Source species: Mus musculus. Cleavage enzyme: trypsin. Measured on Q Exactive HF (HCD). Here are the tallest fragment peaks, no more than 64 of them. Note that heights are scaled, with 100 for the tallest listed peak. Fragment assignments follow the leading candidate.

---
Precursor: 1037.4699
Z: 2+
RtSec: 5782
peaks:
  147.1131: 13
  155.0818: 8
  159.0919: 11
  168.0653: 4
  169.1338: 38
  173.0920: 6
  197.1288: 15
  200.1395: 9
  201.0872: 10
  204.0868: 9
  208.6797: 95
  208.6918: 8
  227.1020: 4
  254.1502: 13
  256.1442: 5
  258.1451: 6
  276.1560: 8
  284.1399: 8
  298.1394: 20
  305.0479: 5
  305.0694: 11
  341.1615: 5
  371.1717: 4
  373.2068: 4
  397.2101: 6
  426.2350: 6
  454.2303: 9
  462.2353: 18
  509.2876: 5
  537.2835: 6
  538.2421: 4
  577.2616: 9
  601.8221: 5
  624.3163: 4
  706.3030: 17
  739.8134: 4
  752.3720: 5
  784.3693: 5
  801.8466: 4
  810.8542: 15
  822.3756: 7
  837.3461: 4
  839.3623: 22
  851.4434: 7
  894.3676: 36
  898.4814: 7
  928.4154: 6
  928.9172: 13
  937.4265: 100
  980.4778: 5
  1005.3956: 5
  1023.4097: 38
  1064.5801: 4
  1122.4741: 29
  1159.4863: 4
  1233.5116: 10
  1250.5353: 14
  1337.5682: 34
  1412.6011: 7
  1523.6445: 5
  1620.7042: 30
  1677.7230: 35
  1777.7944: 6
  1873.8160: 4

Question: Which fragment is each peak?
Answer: 147.1131 (y1), 276.1560 (y2), 462.2353 (y3), 577.2616 (y4), 706.3030 (y5), 837.3461 (y6), 894.3676 (y7), 1023.4097 (y8), 1122.4741 (y9), 1250.5353 (y10), 1337.5682 (y11), 1523.6445 (y12), 1620.7042 (y13), 810.8542 (y13 2+), 1677.7230 (y14), 839.3623 (y14 2+), 937.4265 (y16 2+), 201.0872 (b2), 298.1394 (b3), 397.2101 (b4), 454.2303 (b5), 258.1451 (y2-H2O), 1005.3956 (y8-H2O), 1233.5116 (y10-NH3), 801.8466 (y13-H2O 2+), 928.4154 (y16-H2O 2+), 928.9172 (y16-NH3 2+), 173.0920 (a2), 426.2350 (a5), 155.0818 (int(GP)), 169.1338 (int(PV-CO)), 197.1288 (int(PV)), 227.1020 (int(EP)), 254.1502 (int(PVG)), 256.1442 (int(PW-CO)), 284.1399 (int(PW)), 341.1615 (int(GPW)), 371.1717 (int(PWS)), 537.2835 (int(PVGPW)), 624.3163 (int(PVGPWS)), 159.0919 (Imm-W)

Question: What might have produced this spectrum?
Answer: AEPVGPWSQVEGMEDWEK, 0.99

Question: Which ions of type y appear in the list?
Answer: y1, y2, y3, y4, y5, y6, y7, y8, y9, y10, y11, y12, y13, y14 and y16.

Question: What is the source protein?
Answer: Zinc-alpha-2-glycoprotein (Azgp1, Q64726), residues 63 to 80.

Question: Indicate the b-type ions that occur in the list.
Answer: b2, b3, b4 and b5.